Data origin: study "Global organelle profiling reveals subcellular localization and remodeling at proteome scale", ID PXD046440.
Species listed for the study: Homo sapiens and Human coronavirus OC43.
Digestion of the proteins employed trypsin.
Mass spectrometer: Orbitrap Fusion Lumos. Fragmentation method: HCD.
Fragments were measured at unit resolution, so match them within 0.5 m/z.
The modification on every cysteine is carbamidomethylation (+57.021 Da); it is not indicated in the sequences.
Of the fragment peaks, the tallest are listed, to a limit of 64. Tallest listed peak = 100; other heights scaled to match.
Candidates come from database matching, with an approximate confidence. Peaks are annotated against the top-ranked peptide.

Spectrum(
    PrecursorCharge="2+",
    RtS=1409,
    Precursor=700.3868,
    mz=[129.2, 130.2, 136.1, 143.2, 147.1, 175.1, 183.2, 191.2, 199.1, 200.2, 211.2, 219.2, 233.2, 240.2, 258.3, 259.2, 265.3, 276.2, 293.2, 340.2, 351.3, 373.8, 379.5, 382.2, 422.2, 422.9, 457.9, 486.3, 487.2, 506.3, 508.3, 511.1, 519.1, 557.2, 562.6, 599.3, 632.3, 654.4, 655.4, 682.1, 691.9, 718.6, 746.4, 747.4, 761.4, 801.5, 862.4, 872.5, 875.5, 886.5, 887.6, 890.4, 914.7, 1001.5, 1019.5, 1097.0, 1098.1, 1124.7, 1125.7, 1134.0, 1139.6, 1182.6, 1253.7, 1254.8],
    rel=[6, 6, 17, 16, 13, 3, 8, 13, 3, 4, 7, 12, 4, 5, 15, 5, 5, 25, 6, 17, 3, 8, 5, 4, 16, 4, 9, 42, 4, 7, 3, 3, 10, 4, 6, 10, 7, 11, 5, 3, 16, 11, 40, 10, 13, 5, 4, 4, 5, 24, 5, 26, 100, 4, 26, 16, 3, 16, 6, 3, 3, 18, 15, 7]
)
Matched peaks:
* 147.1 = y_1 +K
* 276.2 = y_2 +E
* 801.5 = y_7
* 914.7 = y_8 +L
* 457.9 = y_8^2
* 258.3 = b_2 +QE
* 486.3 = b_4 +EV
* 599.3 = b_5 +L
* 1124.7 = b_10
* 1253.7 = b_11 +E
* 129.2 = y_1-H2O
* 130.2 = y_1-NH3
* 557.2 = y_5-NH3
* 240.2 = b_2-H2O
* 487.2 = b_4+i
Match: QEEVLARAVQEK - likely, 65%; something unlisted - unlikely, 35%
Precursor neutral mass: 1398.759 Da